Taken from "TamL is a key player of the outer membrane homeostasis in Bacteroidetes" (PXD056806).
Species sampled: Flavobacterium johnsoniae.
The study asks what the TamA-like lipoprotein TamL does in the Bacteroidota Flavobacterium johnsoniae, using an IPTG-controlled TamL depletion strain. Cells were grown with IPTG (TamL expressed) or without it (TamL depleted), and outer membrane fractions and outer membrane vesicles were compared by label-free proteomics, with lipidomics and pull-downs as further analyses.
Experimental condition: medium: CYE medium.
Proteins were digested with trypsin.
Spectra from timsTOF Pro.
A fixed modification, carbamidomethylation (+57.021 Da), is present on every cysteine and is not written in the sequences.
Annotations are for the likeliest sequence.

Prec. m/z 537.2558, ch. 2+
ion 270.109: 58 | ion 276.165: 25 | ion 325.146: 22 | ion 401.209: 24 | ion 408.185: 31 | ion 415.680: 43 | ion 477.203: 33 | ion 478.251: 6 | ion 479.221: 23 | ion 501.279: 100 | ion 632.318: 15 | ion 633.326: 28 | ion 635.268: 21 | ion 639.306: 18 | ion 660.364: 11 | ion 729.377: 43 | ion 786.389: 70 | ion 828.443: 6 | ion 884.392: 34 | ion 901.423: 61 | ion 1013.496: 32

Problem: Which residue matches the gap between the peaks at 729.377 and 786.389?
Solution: They sit 57.012 apart, and that matches glycine (G) (residue mass 57.021).

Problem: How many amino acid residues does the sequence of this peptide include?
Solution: Residues: 10.

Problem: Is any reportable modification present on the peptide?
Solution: No.

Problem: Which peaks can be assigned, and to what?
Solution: 270.109 -> b3-H2O; 276.165 -> y2; 501.279 -> y4; 632.318 -> y5; 729.377 -> y6; 786.389 -> y7; 884.392 -> y8-NH3; 901.423 -> y8

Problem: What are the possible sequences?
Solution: ATDGPMPQTR
Assignment confidence: 0.99
Not ruled out: none in contention

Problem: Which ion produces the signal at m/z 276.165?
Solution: The peak at m/z 276.165 is the ion y2, which here means the last 2 residues (TR), charge 1+.

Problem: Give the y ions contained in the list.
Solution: y2, y4, y5, y6, y7 and y8.